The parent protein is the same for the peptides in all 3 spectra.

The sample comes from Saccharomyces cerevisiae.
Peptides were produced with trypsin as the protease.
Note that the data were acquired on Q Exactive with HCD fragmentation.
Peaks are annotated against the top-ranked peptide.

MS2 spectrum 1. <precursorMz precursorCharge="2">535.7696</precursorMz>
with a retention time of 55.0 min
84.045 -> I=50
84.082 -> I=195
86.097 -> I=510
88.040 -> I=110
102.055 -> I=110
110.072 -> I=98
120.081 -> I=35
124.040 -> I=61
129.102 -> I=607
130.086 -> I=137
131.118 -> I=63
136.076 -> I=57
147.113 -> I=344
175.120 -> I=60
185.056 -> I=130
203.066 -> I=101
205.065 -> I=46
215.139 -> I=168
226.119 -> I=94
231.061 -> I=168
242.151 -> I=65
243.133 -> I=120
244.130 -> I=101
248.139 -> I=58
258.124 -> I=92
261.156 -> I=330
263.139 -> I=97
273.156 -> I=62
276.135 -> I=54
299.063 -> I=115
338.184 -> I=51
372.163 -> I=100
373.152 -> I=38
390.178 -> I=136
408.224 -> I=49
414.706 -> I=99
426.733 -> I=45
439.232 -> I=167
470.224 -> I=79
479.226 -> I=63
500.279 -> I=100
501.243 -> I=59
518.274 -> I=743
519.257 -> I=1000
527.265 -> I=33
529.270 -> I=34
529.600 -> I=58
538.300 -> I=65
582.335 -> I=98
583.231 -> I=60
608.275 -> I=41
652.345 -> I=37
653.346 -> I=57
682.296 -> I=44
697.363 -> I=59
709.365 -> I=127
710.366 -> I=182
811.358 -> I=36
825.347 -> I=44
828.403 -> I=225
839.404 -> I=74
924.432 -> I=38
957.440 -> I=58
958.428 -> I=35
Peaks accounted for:
ion	m/z
imm(Q-17)	84.045
imm(K-17)	84.082
imm(L/I)	86.097
imm(D)	88.040
imm(H)	110.072
y1-18	129.102
y1-17	130.086
y1	147.113
a2	215.139
b2	243.133
y7^2	414.706
y8-18^2	470.224
y8^2	479.226
y5	582.335
y6	697.363
b7	825.347
y7	828.403
b8	924.432
y8	957.440
Putative peptide: LQ[+0.9840]MDHQAVK (high, 99%)

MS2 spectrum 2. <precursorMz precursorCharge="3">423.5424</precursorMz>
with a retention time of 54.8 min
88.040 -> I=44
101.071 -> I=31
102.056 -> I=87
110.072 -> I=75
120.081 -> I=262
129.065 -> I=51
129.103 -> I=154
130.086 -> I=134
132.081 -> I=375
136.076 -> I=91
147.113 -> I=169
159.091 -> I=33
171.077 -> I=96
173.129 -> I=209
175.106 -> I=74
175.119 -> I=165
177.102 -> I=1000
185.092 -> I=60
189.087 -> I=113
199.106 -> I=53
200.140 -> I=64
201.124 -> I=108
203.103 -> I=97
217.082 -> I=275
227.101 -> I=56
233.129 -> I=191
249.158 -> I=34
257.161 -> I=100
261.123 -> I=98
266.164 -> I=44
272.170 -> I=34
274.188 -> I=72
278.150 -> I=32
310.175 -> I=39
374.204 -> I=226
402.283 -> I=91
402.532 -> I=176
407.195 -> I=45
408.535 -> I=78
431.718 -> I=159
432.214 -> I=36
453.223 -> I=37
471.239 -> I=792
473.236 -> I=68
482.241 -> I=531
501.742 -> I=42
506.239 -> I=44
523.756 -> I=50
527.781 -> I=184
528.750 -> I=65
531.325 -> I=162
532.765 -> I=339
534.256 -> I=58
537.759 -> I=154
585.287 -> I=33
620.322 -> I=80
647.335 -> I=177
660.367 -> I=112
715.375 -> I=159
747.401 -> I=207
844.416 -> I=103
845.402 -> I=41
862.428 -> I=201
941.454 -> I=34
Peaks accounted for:
ion	m/z
imm(D)	88.040
imm(E)	102.056
imm(F)	120.081
int. TT-28	175.106
y1	175.119
a1	177.102
int. TT-18	185.092
int. TD-28	189.087
int. TT	203.103
int. TD	217.082
y2-17	257.161
y4^2	266.164
y2	274.188
a2	278.150
y6^2	374.204
y3	402.283
b3	407.195
y7^2	431.718
y8-18^2	473.236
y8^2	482.241
y9-18^2	523.756
y4	531.325
y9^2	532.765
y5	660.367
y6	747.401
y7-18	844.416
y7-17	845.402
y7	862.428
Putative peptide: [+57.0215]-FTTDSEEKVR (fairly high, 85%)

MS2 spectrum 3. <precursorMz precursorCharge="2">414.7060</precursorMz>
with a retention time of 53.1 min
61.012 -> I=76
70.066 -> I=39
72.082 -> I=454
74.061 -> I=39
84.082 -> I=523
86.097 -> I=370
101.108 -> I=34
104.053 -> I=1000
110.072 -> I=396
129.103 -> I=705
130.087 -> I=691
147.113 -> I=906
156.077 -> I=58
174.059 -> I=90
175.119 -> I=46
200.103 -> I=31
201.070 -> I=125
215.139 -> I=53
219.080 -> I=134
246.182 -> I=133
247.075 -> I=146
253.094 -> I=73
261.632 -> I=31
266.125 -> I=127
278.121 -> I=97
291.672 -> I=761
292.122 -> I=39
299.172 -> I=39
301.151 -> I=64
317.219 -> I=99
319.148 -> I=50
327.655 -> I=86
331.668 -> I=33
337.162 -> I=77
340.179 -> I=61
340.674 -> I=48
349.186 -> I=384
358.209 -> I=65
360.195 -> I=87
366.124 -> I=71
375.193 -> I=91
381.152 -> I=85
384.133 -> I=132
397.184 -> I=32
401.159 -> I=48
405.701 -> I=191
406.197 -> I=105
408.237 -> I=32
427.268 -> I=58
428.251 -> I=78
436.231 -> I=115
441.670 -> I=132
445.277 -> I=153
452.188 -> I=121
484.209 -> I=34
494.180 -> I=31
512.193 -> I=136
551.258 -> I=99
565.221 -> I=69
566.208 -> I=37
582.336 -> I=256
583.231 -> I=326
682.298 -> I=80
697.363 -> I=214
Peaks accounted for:
ion	m/z
imm(V)	72.082
imm(K-17)	84.082
imm(K)	101.108
imm(M)	104.053
imm(H)	110.072
y1-18	129.103
y1-17	130.087
y1	147.113
int. QA	200.103
a2	219.080
y2	246.182
b2	247.075
int. DH	253.094
int. HQ	266.125
y5^2	291.672
b5^2	292.122
int. QAV	299.172
y3	317.219
int. HQA	337.162
y6-18^2	340.179
y6-17^2	340.674
y6^2	349.186
b3-18	366.124
int. DHQ	381.152
b3	384.133
precursor-18^2	405.701
precursor-17^2	406.197
y4-18	427.268
y4-17	428.251
int. HQAV	436.231
y4	445.277
int. DHQA	452.188
b4-18	494.180
b4	512.193
b5-18	565.221
b5-17	566.208
y5	582.336
b5	583.231
b6	682.298
y6	697.363
Putative peptide: MDHQAVK (high, 99%)

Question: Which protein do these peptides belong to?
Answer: 5'-3' exoribonuclease 1 (XRN1, P22147).